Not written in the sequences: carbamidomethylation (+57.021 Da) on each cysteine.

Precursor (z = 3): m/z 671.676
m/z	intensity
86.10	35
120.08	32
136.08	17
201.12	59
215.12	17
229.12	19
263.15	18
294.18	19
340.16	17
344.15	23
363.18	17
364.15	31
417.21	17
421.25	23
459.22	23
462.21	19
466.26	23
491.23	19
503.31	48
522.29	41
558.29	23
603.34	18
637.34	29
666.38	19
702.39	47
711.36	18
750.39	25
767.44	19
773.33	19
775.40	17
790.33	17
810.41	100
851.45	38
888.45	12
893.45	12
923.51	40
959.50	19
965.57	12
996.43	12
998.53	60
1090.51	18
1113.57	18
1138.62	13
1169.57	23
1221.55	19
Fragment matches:
810.41  y8+
923.51  y9+ +L
1169.57  y11+ +DM
702.39  b7+
959.50  b10+ +AAD
1090.51  b11+ +M
86.10  immonium L/I
120.08  immonium F
136.08  immonium Y
Sequence: FEGGVVIAADMLGSYGSLAR - probable
Calculated mass: 2012.0037 Da | Share of listed intensity explained: 28% | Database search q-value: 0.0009 | Species: Homo sapiens | Measured neutral mass: 2012.006 Da | Order not fixed by the main ion series: F1-I7, G13-R20

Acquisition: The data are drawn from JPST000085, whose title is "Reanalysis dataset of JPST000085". Species sampled: Homo sapiens. Recorded for this sample: strain: 585A1 induced pluripotent stem cell line; material: cells. Proteolytic enzyme: trypsin. MS instrument: TripleTOF 5600.